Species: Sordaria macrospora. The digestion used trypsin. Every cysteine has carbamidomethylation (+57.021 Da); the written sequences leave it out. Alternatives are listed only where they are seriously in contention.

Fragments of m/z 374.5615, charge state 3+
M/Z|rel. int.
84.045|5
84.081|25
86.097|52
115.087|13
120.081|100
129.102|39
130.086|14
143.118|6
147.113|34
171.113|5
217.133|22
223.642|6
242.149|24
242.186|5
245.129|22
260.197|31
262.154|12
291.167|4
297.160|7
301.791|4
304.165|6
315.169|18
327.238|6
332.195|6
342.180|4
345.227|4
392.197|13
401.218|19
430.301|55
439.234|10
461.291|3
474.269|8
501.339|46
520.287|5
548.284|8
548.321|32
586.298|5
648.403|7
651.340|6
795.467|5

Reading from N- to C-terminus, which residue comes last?
Lysine, K.

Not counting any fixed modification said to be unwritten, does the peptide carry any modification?
Negative.

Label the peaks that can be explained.
y1: 147.113
y2: 260.197
y4: 430.301
y5: 501.339
y6: 648.403
y7: 795.467
b4: 474.269
y1-18: 129.102
y1-17: 130.086
y2-18: 242.186
internal GL-28: 143.118
internal GL: 171.113
internal PF-28: 217.133
internal AGL: 242.149
internal PF: 245.129
internal PFF: 392.197
internal KPFF: 520.287
immonium K-17: 84.081
immonium L/I: 86.097
immonium F: 120.081

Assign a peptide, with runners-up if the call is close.
  TKPFFAGLIK (almost certain)

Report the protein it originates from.
Nucleoside diphosphate kinase (SMACR_04392, A0A8S8ZKY4), residues 183 to 192.

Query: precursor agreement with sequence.
Against the calculated m/z of 374.5621, the error is -1.6 ppm.

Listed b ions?
b4.

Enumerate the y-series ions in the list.
y1, y2, y4, y5, y6 and y7.